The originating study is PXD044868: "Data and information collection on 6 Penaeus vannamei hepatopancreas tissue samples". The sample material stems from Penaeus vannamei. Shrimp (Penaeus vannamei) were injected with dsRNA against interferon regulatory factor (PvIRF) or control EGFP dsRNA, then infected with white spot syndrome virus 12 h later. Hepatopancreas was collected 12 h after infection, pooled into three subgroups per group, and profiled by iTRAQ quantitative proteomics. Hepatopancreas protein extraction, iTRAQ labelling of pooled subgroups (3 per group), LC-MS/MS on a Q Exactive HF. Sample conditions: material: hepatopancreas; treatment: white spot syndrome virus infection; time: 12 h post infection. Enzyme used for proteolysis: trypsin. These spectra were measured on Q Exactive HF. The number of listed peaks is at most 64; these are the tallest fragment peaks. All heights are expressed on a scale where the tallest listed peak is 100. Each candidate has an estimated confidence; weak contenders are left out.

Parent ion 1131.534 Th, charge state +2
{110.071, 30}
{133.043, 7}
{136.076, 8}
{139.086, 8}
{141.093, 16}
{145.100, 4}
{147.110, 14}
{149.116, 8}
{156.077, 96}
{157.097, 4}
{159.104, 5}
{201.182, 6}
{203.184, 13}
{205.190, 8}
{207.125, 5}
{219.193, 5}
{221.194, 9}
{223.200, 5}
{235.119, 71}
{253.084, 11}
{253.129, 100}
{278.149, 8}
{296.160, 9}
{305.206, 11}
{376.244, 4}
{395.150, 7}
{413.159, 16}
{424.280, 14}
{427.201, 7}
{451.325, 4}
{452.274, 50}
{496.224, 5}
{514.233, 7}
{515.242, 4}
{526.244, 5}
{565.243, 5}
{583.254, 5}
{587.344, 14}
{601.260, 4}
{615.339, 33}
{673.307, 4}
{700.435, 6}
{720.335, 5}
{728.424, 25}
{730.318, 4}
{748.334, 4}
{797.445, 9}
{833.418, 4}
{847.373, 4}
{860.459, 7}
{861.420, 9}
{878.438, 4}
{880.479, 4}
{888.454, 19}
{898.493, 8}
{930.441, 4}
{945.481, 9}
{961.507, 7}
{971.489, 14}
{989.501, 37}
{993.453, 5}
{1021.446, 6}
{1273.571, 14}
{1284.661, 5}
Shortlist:
- [iTRAQ8plex]-FYLC[Carbamidomethyl]TPPTMSSFLC[Carbamidomethyl]PH (prob. 99%)
Formula: C96[13C]7H152N23[15N]O27S3
Calculated mass: 2261.0626 Da
Explained intensity: 73%
Cleavages seen: 12 of 15
Residues the ladder does not order: P6-T8
Assigned peaks: [(110.071, "Imm-H"), (133.043, "Imm-C(cam)"), (136.076, "Imm-Y"), (156.077, "y1"), (235.119, "y2-H2O"), (253.129, "y2"), (278.149, "int. TPP-H2O"), (296.160, "int. TPP"), (395.150, "y3-H2O"), (413.159, "y3"), (424.280, "a1"), (427.201, "int. PPTM"), (452.274, "b1"), (514.233, "int. PPTMS"), (526.244, "y4"), (587.344, "a2"), (601.260, "int. PPTMSS"), (615.339, "b2"), (673.307, "y5"), (700.435, "a3"), (728.424, "b3"), (847.373, "y7"), (860.459, "a4"), (888.454, "b4"), (961.507, "a5"), (971.489, "b5-H2O"), (989.501, "b5"), (1273.571, "y11"), (1284.661, "b8")]